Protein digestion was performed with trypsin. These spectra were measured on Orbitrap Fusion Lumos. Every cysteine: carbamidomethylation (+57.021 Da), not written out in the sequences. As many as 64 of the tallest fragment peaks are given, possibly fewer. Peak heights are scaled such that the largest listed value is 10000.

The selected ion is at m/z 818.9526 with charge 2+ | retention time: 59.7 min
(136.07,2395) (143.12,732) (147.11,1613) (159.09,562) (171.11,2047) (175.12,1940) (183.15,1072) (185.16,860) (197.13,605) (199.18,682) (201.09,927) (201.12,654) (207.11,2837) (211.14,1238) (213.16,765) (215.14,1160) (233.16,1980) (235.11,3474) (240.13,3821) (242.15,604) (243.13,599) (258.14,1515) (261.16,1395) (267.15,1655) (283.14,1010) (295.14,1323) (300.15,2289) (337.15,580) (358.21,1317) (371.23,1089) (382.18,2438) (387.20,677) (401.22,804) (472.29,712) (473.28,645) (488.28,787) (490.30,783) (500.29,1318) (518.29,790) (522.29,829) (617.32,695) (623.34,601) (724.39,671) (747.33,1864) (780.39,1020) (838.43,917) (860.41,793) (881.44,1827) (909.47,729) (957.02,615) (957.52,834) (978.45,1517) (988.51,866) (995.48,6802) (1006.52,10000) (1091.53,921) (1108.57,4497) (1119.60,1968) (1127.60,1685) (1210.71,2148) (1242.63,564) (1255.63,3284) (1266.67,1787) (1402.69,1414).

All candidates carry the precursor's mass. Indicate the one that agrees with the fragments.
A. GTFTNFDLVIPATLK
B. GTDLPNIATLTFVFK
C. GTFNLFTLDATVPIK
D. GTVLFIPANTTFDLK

Choice D, GTVLFIPANTTFDLK.

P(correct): 99%
Interpreted peaks: [(147.11, "y1 +K"), (522.29, "y4 +FDL"), (623.34, "y5 +T"), (724.39, "y6 +T"), (838.43, "y7 +N"), (909.47, "y8 +A"), (1006.52, "y9 +P"), (1119.60, "y10 +I"), (1266.67, "y11 +F"), (258.14, "b3 +GTV"), (371.23, "b4 +L"), (518.29, "b5 +F"), (988.51, "y9-H2O"), (240.13, "b3-H2O"), (500.29, "b5-H2O"), (490.30, "a5"), (283.14, "internal-PAN"), (358.21, "internal-FIP")]